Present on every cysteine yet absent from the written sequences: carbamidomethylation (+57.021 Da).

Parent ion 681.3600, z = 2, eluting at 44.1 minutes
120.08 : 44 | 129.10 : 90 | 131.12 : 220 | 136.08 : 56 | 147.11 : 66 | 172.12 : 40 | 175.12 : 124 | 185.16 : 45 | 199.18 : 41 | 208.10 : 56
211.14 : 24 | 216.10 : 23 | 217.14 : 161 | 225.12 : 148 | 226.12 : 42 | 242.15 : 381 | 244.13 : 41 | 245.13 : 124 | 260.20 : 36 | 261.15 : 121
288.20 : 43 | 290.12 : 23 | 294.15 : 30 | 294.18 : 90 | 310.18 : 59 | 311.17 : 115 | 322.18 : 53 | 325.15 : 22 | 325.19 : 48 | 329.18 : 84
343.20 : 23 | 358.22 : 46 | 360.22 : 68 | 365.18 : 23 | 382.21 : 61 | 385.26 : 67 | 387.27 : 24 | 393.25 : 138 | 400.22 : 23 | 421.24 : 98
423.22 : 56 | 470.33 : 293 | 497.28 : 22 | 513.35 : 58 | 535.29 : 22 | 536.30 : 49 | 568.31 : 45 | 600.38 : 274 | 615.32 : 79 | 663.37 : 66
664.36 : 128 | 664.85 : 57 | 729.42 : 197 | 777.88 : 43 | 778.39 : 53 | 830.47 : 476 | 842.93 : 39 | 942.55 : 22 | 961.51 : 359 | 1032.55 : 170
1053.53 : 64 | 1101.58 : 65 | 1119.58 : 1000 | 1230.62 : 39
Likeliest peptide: LQSAMTEGGVVLR at M+1, 90%
PTMs: none
Calculated monoisotopic mass: 1359.7180 Da
Explained intensity: 54%
Cleavages seen: 9 of 12
Residues whose order the peaks leave open: L1-Q2, G8-V10
Fragment matches: y(1) 175.12 | internal-QS 216.10 | b(2)-NH3 225.12 | b(2) 242.15 | y(2) 288.20 | internal-SAM 290.12 | b(3)-H2O 311.17 | b(3) 329.18 | b(4)-H2O 382.21 | y(3) 387.27 | b(4) 400.22 | y(6) 600.38 | y(12)-H2O²⁺ 615.32 | y(7) 729.42 | y(8) 830.47 | y(9) 961.51 | y(10) 1032.55 | y(11) 1119.58 | y(12)-NH3 1230.62

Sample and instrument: Organism: Homo sapiens. The digestion used trypsin. The peptide ions were fragmented by HCD.